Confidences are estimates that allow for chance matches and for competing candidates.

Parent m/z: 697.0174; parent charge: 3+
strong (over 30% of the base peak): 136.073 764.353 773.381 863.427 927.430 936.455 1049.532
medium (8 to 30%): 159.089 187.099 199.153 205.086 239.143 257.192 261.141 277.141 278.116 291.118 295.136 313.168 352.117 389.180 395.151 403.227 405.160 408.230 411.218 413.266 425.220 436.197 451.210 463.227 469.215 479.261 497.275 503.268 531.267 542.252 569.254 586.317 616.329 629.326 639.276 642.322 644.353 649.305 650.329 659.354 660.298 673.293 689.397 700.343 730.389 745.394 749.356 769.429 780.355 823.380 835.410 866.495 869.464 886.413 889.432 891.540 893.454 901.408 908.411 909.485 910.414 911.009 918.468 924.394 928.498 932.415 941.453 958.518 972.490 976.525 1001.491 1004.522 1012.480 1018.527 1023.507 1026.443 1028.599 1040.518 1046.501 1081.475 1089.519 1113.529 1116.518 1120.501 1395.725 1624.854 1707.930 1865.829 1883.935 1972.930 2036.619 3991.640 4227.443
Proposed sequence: LPSQAFEYILYNKGIM[Oxidation]GE (99%)
Mods: oxidation on M16 | Molecular formula: C96H145N21O29S | Share of listed intensity explained: 46% | From protein: Pro-cathepsin H (CTSH, P09668) | Residues: 185-202
Matched peaks:
| m/z | ion |
|---|---|
| 136.073 | imm. Y |
| 205.086 | y2 |
| 352.117 | y3 |
| 408.230 | b4-H2O |
| 463.227 | internal YNKG |
| 479.261 | b5-H2O |
| 497.275 | b5 |
| 531.267 | internal PSQAF |
| 586.317 | y6-CH4SO |
| 644.353 | b6 |
| 650.329 | y6 |
| 660.298 | internal PSQAFE |
| 745.394 | a7 |
| 764.353 | y7 |
| 773.381 | b7 |
| 823.380 | y14-H2O 2+ |
| 863.427 | y8-CH4SO |
| 869.464 | b15 2+ |
| 910.414 | y8-NH3 |
| 918.468 | b8-H2O |
| 927.430 | y8 |
| 936.455 | b8 |
| 976.525 | y9-CH4SO |
| 1023.507 | y9-NH3 |
| 1040.518 | y9 |
| 1049.532 | b9 |
| 1624.854 | b14 |

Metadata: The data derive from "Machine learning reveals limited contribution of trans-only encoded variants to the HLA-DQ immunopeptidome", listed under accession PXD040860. In terms of species, the sample is from Homo sapiens. Sample details: run type: fraction series; strain: IHW09013; material: HLA-homozygous B lymphoblastoid cells; medium: RPMI with 15% fetal bovine serum and sodium pyruvate; extract: HLA-DQ-bound peptides (SPVL3 antibody affinity eluate); fraction: RP-HPLC fraction 26. The peptides went into the measurement without being digested by a protease. Instrument used: TripleTOF 5600.